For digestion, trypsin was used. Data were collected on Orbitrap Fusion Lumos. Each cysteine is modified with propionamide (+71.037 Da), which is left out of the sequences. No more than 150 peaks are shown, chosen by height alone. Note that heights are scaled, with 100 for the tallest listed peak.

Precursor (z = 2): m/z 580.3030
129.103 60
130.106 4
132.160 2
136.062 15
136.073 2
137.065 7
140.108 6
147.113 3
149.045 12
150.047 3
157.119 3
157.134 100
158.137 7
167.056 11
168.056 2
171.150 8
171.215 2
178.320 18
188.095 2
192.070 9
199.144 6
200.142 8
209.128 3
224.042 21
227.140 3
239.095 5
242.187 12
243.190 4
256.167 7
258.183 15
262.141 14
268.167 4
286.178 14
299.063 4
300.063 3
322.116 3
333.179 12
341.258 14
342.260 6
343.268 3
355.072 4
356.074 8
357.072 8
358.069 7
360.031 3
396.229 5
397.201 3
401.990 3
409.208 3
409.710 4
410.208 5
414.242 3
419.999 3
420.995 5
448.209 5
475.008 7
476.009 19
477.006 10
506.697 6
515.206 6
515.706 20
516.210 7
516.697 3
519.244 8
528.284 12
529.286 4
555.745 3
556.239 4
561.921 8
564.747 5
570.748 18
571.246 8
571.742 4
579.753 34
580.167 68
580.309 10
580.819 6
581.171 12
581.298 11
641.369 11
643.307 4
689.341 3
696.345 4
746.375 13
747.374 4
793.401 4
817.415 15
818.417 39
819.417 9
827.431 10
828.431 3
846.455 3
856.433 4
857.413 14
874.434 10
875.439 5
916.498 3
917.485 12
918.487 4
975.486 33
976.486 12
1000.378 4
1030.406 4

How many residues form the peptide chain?
Residues: 13.

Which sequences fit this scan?
LATGANALDTAAA 90% / LATGANLADTAAA 5%
These differ by one swap of neighbours.

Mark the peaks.
157.134  a2
158.137  a2 M+1
258.183  a3
268.167  b3-H2O
286.178  b3
333.179  y4
396.229  b5-H2O
414.242  b5
448.209  y5
528.284  b6
529.286  b6 M+1
580.309  parent 2+
746.375  y8
747.374  y8 M+1
817.415  y9
827.431  b9
828.431  b9 M+1
856.433  y10-H2O
857.413  y10-NH3
874.434  y10
875.439  y10 M+1
975.486  y11
976.486  y11 M+1

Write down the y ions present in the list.
y4, y5, y8, y9, y10 and y11.

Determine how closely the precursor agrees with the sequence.
The calculated value is m/z 580.3013, and the resulting error is +2.9 ppm.